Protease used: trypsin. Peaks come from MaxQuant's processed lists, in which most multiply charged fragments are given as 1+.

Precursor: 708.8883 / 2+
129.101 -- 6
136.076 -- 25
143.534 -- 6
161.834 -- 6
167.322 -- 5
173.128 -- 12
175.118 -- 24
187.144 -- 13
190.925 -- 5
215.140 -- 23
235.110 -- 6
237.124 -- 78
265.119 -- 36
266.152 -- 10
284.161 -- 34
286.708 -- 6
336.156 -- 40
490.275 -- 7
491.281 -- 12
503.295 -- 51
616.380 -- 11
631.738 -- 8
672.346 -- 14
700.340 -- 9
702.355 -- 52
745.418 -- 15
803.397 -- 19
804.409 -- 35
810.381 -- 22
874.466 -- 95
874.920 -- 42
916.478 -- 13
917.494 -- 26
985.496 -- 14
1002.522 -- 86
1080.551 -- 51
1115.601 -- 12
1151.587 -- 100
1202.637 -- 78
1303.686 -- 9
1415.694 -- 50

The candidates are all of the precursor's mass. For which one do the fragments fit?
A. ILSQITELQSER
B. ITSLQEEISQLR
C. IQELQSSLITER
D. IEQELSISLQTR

B

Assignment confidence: 99%
Matched peaks:
ion	m/z
y1 +R	175.118
y4 +SQL	503.295
y5 +I	616.380
y6 +E	745.418
y7 +E	874.466
y8 +Q	1002.522
y9 +L	1115.601
y10 +S	1202.637
y11 +T	1303.686
b2 +IT	215.140
b6	672.346
y8-17	985.496
b3-18	284.161
a2	187.144